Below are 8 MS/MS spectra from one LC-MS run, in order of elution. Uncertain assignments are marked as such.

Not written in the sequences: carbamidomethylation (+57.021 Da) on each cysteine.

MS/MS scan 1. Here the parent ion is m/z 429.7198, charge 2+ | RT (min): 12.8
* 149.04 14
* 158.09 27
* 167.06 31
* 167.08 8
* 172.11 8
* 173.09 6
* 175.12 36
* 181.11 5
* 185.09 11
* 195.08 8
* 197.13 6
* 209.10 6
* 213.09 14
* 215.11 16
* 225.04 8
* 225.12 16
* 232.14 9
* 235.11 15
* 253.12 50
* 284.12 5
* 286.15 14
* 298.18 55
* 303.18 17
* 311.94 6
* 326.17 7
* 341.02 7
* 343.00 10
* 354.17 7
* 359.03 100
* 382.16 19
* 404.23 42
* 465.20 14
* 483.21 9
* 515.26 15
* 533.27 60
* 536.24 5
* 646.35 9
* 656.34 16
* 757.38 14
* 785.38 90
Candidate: (-17.03)-QITETQR
Probability correct: 0.85
Modified residues: cyclisation to pyroglutamate on the N-terminus
Explained intensity: 36%
Protein match: FA complementation group E (FANCE, F6PU99)
Stretches of unproven order: Q1-I2
Assignments: 533.27: y4, 298.18: a3, 404.23: y3, 175.12: y1, 158.09: y1-NH3, 303.18: y2, 225.12: b2, 515.26: y4-H2O, 286.15: y2-NH3, 326.17: b3, 197.13: a2

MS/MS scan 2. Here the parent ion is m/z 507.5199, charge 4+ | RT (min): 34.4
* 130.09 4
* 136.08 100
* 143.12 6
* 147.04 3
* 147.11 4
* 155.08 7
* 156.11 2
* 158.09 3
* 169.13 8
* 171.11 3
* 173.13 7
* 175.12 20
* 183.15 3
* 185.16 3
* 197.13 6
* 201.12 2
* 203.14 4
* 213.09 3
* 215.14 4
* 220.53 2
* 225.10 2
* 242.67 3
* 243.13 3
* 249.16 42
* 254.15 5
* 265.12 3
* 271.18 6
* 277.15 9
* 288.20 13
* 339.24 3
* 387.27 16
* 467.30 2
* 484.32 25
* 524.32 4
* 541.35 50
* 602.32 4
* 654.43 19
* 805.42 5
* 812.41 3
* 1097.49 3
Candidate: YLENSHSKEDGILGPVIR
Probability correct: 0.90
Modified residues: none
Explained intensity: 86%
Protein match: Coagulation factor V (F5, F7DZ01)
Stretches of unproven order: Y1-L2, E3-I12
Assignments: 136.08: Y immonium, 541.35: y5, 249.16: a2, 484.32: y4, 175.12: y1, 654.43: y6, 387.27: y3, 288.20: y2, 277.15: b2, 169.13: internal PV-CO, 155.08: internal GP, 197.13: internal PV, 143.12: internal GI-CO, 271.18: y5^2, 254.15: internal GPV, 215.14: internal LE-CO, 524.32: y5-NH3, 242.67: y4^2, 158.09: y1-NH3, 243.13: internal LE, 171.11: internal GI, 467.30: y4-NH3, 225.10: internal SH

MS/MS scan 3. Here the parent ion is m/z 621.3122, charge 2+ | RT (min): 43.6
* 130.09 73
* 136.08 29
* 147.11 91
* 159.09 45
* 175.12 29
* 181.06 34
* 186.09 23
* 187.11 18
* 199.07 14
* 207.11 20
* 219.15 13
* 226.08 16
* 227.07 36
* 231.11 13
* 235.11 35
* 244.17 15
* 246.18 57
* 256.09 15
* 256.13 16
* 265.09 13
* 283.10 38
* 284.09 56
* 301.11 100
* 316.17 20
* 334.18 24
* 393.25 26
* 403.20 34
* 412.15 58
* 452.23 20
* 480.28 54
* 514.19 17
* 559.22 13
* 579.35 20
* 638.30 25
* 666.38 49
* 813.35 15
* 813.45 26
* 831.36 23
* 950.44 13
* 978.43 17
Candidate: no confident match

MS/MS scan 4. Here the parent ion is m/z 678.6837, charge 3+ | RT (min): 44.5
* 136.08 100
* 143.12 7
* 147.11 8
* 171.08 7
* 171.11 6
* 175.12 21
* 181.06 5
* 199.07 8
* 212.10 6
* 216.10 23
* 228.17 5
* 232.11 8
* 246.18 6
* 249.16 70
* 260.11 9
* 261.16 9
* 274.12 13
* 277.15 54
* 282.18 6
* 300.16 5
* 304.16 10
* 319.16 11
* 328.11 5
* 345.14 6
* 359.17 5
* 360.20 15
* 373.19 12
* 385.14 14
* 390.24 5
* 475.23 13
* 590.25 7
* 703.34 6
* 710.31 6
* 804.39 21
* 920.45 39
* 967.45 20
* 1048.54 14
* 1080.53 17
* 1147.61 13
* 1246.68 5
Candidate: TNEGILCVVKPLNYEER
Probability correct: 0.99
Modified residues: only the fixed ones
Explained intensity: 54%
Protein match: Desmocollin 2 (DSC2, F6UVP2)
Stretches of unproven order: T1-N2, G4-C7, P11-L12, N13-E15
Assignments: 136.08: Y immonium, 920.45: y7, 216.10: b2, 175.12: y1, 1048.54: y8, 385.14: b4-NH3, 1147.61: y9, 274.12: internal LC, 373.19: internal LCV, 304.16: y2, 260.11: internal CV, 232.11: internal CV-CO, 199.07: b2-NH3, 143.12: internal GI-CO, 171.11: internal GI, 345.14: b3, 710.31: y5, 300.16: internal EGI, 328.11: b3-NH3, 228.17: internal VK, 359.17: internal CVV, 1246.68: y10

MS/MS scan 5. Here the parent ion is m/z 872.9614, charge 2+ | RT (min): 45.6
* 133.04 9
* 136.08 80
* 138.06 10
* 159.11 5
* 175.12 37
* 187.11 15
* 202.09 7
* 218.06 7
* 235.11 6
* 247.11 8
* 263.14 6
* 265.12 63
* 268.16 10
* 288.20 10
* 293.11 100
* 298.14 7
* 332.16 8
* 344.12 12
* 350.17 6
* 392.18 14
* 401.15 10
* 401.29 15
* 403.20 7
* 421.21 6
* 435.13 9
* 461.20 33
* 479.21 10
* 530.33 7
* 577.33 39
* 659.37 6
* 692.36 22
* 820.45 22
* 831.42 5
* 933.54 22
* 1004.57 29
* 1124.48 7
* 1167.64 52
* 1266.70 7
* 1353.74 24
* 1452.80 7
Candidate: unidentified

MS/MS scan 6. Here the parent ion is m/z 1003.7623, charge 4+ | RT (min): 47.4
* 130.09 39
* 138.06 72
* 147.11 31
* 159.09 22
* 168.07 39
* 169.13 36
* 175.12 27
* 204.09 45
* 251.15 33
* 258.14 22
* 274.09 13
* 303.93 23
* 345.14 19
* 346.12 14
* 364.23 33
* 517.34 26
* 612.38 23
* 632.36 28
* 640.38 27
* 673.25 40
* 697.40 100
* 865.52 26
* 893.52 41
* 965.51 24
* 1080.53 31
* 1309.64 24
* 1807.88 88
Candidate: no reliable match

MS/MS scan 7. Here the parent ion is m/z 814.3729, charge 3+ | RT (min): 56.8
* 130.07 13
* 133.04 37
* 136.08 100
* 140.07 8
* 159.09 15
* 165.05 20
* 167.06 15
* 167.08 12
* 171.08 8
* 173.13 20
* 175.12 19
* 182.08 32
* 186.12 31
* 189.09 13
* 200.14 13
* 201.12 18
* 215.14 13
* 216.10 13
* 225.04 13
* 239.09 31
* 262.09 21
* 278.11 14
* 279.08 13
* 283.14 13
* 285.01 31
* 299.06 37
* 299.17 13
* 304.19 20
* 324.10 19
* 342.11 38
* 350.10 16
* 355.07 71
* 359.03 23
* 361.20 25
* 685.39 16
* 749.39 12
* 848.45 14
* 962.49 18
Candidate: STGKPTLYNVSLVMSDM(+15.99)ASTCY
Probability correct: 0.45
Alternatives: STGKPTLYNVSLVM(+15.99)SDMASTCY (0.45)
The fragments leave the site open.
Protein match: Ig mu chain C region (IGHM, A0A9L0S925)
Assignments (top candidate): 136.08: Y immonium, 342.11: y2, 133.04: C(cam) immonium, 182.08: y1, 324.10: y2-H2O, 962.49: b9, 685.39: b7, 350.10: internal SDM(+15.99), 848.45: b8, 189.09: b2, 171.08: b2-H2O

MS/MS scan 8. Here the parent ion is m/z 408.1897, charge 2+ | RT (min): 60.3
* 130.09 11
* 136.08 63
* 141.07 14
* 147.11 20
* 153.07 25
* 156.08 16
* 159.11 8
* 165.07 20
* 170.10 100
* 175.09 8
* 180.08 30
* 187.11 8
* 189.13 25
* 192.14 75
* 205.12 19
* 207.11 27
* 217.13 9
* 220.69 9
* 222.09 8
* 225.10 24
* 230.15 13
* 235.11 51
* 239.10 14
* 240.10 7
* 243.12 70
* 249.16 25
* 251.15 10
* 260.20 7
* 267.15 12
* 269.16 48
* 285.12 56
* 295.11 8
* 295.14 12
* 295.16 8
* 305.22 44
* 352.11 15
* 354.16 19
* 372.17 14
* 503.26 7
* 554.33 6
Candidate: no peptide assigned

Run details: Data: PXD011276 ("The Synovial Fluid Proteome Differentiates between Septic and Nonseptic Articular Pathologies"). Source species: Equus caballus. Experimental condition: material: synovial fluid; health: osteoarthritis; extract: ProteoMiner low-abundance protein enrichment, on-bead tryptic digest. Cleaved with trypsin. MS used: Q Exactive.